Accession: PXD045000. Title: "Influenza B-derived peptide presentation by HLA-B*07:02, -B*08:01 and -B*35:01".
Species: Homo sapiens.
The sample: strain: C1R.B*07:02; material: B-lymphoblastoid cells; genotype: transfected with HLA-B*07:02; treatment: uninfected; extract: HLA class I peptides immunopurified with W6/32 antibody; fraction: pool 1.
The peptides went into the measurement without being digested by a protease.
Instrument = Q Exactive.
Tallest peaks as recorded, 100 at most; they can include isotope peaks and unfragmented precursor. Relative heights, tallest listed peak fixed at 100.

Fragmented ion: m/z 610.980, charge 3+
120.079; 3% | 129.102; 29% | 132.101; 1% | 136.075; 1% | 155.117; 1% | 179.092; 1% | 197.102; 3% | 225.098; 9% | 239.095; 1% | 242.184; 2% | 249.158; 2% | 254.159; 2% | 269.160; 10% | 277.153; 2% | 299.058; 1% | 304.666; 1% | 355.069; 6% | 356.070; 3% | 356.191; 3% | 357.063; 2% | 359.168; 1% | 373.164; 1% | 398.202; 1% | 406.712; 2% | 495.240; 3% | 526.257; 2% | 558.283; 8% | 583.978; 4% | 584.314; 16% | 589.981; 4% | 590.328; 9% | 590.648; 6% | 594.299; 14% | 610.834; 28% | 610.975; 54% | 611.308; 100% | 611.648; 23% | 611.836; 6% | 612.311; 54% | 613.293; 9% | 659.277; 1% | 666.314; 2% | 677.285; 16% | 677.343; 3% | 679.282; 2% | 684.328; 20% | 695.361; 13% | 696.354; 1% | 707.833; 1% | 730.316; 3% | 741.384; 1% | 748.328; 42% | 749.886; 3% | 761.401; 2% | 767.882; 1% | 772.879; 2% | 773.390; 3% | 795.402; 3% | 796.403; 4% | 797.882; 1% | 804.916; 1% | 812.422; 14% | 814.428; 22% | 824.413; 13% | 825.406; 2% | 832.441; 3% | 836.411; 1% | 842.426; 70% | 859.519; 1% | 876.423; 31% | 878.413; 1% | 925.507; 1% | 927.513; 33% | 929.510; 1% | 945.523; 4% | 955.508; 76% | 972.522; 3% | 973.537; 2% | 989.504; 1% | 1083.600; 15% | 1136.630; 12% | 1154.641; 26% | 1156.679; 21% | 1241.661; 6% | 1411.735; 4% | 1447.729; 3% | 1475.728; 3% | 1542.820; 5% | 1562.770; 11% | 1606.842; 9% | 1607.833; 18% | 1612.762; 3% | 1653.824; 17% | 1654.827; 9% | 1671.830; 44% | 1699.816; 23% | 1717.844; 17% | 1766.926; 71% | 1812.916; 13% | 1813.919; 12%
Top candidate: SHNRLSFIKASSM(ox)SHL
Assignment confidence: very strong, 99%
Modifications: oxidation on M13
Calculated monoisotopic mass: 1829.9207 Da
Explained intensity: 63%
Protein: Leucine-rich repeats and immunoglobulin-like domains protein 3 (LRIG3, Q6UXM1)
Protein's organism: Homo sapiens
Precursor neutral mass: 1829.918 Da
Matched peaks:
ion	m/z
Imm-F	120.079
y1	132.101
a2	197.102
b2	225.098
internal-IK	242.184
y2	269.160
b5^2	304.666
y3	356.191
b4	495.240
y5-CH4SO	526.257
p^3	610.975
p^3 isotope	611.308
p^3 2nd isotope	611.648
y6-CH4SO	613.293
y6-H2O	659.277
y6	677.285
b6-H2O	677.343
y7-CH4SO	684.328
b6	695.361
y7-H2O	730.316
y7	748.328
b14-H2O^2	772.879
y14-NH3^2	795.402
y8-CH4SO	812.422
a7	814.428
b7-H2O	824.413
b7-NH3	825.406
b7	842.426
y8	876.423
y9-CH4SO	925.507
a8	927.513
b8	955.508
y9	989.504
b9	1083.600
b10-H2O	1136.630
b10	1154.641
b11	1241.661
b13-CH4SO	1411.735
b13	1475.728
b14	1562.770
y14	1606.842
a15	1671.830
b15	1699.816